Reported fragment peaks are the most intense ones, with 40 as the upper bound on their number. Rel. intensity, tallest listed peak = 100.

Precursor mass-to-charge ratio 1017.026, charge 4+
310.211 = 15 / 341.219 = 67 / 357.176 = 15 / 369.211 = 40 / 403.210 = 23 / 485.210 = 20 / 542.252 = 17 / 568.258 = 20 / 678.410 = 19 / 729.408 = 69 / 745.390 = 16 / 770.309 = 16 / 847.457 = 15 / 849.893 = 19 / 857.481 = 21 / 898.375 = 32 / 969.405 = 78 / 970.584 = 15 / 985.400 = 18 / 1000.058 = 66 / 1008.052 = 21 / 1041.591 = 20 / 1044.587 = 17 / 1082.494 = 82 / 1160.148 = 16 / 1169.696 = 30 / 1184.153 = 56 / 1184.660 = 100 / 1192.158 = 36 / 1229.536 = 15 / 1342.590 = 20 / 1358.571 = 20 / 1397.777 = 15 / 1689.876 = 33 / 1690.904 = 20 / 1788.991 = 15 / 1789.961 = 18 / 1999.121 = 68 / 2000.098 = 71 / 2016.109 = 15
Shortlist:
1. HLEGMSDQAIM[Oxidation]ELNLPTGIPIVYELDQALKPTKPMR: probable
Modifications: oxidation on M11; Chemical formula: C179H294N46O55S3; Intensity explained: 72%; Cleavages seen: 16 of 35; Observed mass: 4064.075 Da; Order taken from the database: H1-M5, S6-D7, L13-L15, P16-I19, P20-I21, Y23-E24, L25-D26, Q27-A28, L29-K30, P31-K33, P34-R36
Fragment matches: 403.210 (y3), 729.408 (y6), 970.584 (y8), 1169.696 (y10), 1397.777 (y12), 1689.876 (y14), 1788.991 (y15), 1999.121 (y17), 1000.058 (y17^2), 1184.153 (y21^2), 568.258 (b5), 770.309 (b7), 898.375 (b8), 969.405 (b9), 485.210 (b9^2), 1082.494 (b10), 1229.536 (b11), 1358.571 (b12), 849.893 (b15^2), 310.211 (internal-PIV), 341.219 (internal-LNL), 357.176 (internal-ELN), 369.211 (internal-LPTG), 1184.660 (y21^2 iso1)

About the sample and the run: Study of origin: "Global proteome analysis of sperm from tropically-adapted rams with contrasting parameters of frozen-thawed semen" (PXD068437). The sample comes from Ovis aries. Enzymatic digestion was performed using trypsin. For these measurements the instrument was Q Exactive Plus.